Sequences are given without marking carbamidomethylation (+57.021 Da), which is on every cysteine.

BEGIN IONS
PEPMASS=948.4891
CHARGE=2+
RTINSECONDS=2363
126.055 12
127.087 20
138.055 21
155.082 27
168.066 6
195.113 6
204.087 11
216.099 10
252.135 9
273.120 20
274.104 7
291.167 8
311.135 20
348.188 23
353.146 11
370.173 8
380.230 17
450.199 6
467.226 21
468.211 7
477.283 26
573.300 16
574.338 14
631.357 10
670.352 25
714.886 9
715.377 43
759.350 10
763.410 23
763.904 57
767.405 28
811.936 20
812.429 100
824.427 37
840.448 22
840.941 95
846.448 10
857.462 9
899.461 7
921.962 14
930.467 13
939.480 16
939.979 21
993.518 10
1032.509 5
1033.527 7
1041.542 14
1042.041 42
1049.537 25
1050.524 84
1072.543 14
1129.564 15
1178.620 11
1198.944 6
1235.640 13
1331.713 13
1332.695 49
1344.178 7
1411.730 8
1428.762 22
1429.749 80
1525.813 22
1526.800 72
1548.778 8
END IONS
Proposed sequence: SQGPPPPGKPQ(deam)GPPPQGGSK (firm)
Mods: deamidation on Q11
Calculated monoisotopic mass: 1894.9537 Da
Precursor error: +5.2 ppm
Bond coverage: 14 of 19
Residues whose order the peaks leave open: S1-Q2, P10-Q11, P15-Q16, G18-K20
Peak labels: 127.087 -> int(GP-CO); 155.082 -> int(GP); 195.113 -> int(PP); 216.099 -> b2; 252.135 -> int(GPP); 273.120 -> b3; 291.167 -> y3; 348.188 -> y4; 353.146 -> b4-NH3; 370.173 -> b4; 380.230 -> int(PPGK); 450.199 -> b5-NH3; 467.226 -> b5; 477.283 -> int(PPPGK); 573.300 -> y6; 574.338 -> int(PPPPGK); 670.352 -> y7; 715.377 -> y15 2+; 763.904 -> y16 2+; 767.405 -> y8; 812.429 -> y17 2+; 824.427 -> y9; 840.941 -> y18 2+; 846.448 -> b9; 939.480 -> precursor-H2O 2+; 939.979 -> precursor-NH3 2+; 1032.509 -> y11-H2O; 1050.524 -> y11; 1072.543 -> b11; 1129.564 -> b12; 1178.620 -> y12; 1235.640 -> y13; 1332.695 -> y14; 1411.730 -> y15-H2O; 1429.749 -> y15; 1526.800 -> y16; 1548.778 -> b16

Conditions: The sample derives from Homo sapiens. The sample: material: stimulated saliva; extract: LysC and trypsin digest; method: nano-LC C18 reversed phase, Q Exactive HF, top12 DDA HCD. The peptide ions were fragmented by HCD.